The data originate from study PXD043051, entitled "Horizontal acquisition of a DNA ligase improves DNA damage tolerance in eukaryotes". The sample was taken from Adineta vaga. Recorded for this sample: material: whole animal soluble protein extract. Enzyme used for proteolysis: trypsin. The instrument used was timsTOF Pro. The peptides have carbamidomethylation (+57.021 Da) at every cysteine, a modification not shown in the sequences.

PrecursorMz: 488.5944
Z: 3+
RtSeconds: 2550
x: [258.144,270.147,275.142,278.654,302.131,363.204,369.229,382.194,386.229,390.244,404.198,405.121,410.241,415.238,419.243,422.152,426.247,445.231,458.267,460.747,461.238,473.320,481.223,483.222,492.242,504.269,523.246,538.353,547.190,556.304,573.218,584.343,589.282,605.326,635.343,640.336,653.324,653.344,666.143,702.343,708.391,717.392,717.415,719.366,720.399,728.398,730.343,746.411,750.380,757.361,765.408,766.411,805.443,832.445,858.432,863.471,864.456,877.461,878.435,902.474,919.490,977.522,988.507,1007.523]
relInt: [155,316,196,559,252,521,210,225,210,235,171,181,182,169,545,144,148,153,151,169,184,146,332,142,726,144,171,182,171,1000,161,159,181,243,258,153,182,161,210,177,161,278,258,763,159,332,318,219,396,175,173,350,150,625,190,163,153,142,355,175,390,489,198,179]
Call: KESLSSLYHMIR
Posterior probability: 99%
Close rivals: -
Precursor error: +0.8 ppm | Matched intensity: 27% | Backbone bonds with an ion: 7 of 11 | Measured neutral mass: 1462.761 Da | Order not fixed by the main ion series: K1-E2, S3-L4, M10-R12
Annotated peaks:
y3	419.243
y4	556.304
y4^2	278.654
y5	719.366
y6	832.445
y7	919.490
b2	258.144
b4	458.267
y5-NH3	702.343
y8-H2O	988.507